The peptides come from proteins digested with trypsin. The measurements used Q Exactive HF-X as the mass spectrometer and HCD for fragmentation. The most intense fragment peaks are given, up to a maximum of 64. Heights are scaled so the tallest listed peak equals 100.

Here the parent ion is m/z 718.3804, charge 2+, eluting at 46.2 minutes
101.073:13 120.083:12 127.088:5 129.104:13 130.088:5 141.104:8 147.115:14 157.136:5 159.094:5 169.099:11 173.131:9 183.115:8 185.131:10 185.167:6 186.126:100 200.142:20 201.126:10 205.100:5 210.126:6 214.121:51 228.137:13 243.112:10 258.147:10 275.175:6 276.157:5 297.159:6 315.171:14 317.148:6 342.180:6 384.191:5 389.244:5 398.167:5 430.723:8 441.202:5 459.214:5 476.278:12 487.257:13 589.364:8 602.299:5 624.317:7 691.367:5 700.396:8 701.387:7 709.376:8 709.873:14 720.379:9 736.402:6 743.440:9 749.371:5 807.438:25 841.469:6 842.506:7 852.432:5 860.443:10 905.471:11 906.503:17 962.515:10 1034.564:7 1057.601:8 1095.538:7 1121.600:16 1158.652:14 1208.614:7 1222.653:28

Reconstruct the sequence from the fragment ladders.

The precursor ion (m/z 718.3804, charge 2+) has a neutral mass of 1434.746 Da.

y series, read from the C-terminus, beginning at water plus a proton (19.018):
y1 147.115: +128.097 = K
y2 276.157: +129.042 = E
y3 389.244: +113.087 = L/I
y4 476.278: +87.034 = S
y5 589.364: +113.086 = L/I
y6 736.402: +147.038 = M(+15.99)
y7 807.438: +71.036 = A
y8 906.503: +99.065 = V
y9 1034.564: +128.061 = Q
y10 1121.600: +87.036 = S
y11 1222.653: +101.053 = T
Last y ion to whole peptide (MH+): 213.10 = possibly N + V

b ladder from the N-terminus, baseline proton = 1.007:
b2 214.121: +213.114 = possibly G + R, or N + V
b3 315.171: +101.050 = T

What the steps support is [213.114]TSQVAM[Oxidation]LSLEK; they leave the rest open. L is written for L/I.

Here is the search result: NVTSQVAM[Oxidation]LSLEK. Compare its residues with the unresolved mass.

Gap 213.114 -> NV (213.111)
Peptide mass: 1434.739 Da (calculated).

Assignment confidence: 90%
Annotation:
ion	m/z
Imm-Q	101.073
y(1)-H2O	129.104
y(1)-NH3	130.088
y(1)	147.115
int(VT-CO)	173.131
int(VT-H2O)	183.115
a(2)	186.126
int(QV-CO)	200.142
int(VT)	201.126
b(2)	214.121
int(QV)	228.137
y(2)-H2O	258.147
y(2)	276.157
b(3)-H2O	297.159
b(3)	315.171
int(TSQ)	317.148
b(4)-H2O	384.191
y(3)	389.244
y(4)	476.278
y(5)	589.364
precursor-H2O²⁺	709.376
precursor-NH3²⁺	709.873
y(6)	736.402
y(7)-CH4SO	743.440
y(7)	807.438
y(8)-CH4SO	842.506
y(8)	906.503
y(9)	1034.564
y(10)-CH4SO	1057.601
y(10)	1121.600
y(11)-CH4SO	1158.652
y(11)	1222.653